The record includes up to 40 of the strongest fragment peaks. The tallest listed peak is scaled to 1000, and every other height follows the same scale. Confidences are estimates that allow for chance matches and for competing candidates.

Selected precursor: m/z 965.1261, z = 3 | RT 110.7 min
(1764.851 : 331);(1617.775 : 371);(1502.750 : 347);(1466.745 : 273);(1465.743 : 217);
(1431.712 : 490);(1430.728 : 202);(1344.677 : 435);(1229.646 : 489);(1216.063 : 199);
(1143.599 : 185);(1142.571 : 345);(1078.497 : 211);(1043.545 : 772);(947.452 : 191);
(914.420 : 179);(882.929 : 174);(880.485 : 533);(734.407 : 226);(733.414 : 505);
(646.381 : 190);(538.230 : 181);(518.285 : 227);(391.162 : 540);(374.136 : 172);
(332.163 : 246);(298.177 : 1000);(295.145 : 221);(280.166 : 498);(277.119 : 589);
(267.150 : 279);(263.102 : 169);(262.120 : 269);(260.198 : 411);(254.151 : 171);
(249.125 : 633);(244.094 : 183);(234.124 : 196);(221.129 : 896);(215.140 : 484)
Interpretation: LTTFFENFEFDASN(deam)SVYFSKEEIK
Confidence in the match: very strong, 98%
Alternative assignments: none
Calculated mass: 2892.3382 Da
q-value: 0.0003
Precursor neutral mass: 2892.356 Da
Stretches of unproven order: L1-T2, T3-F4, F5-F8, S15-V16, I23-K24
Interpreted peaks: 215.140 b2, 221.129 internal TF-CO, 234.124 internal NF-CO, 244.094 internal EN, 249.125 internal TF, 260.198 y2, 262.120 internal NF, 267.150 internal FF-CO, 277.119 internal FE, 295.145 internal FF, 298.177 b3-H2O, 391.162 internal FEN, 518.285 y4, 538.230 internal FFEN, 646.381 y5, 733.414 y6, 880.485 y7, 882.929 y15++, 947.452 y16++, 1043.545 y8, 1216.063 y20++, 1229.646 y10, 1344.677 y11, 1431.712 y12, 1502.750 y13, 1617.775 y14, 1764.851 y15

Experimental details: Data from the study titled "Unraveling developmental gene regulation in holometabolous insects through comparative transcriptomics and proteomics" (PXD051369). The biological source of the sample is Bombyx mori. The proteins were cleaved with trypsin. The mass spectrometer used was Orbitrap Exploris 480, with HCD as the fragmentation method.